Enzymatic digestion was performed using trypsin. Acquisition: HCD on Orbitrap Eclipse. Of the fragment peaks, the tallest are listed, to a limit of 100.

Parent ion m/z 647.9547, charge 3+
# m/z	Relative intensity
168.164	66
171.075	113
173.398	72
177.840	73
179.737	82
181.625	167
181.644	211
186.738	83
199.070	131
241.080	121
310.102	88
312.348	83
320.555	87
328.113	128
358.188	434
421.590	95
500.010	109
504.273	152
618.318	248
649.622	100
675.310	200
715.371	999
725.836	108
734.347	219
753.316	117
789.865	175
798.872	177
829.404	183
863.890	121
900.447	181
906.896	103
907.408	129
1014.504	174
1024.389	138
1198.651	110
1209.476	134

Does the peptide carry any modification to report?
No, nothing to report.

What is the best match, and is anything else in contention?
1. ESEETNTHNANPNETVR [99%]

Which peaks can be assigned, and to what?
504.273 y4
618.318 y5
715.371 y6
358.188 y6++
829.404 y7
900.447 y8
1014.504 y9
734.347 y13++
798.872 y14++
906.896 y16++
675.310 y12-NH3++
725.836 y13-NH3++
789.865 y14-H2O++
199.070 b2-H2O
328.113 b3-H2O
1024.389 b9-H2O
1209.476 b11-H2O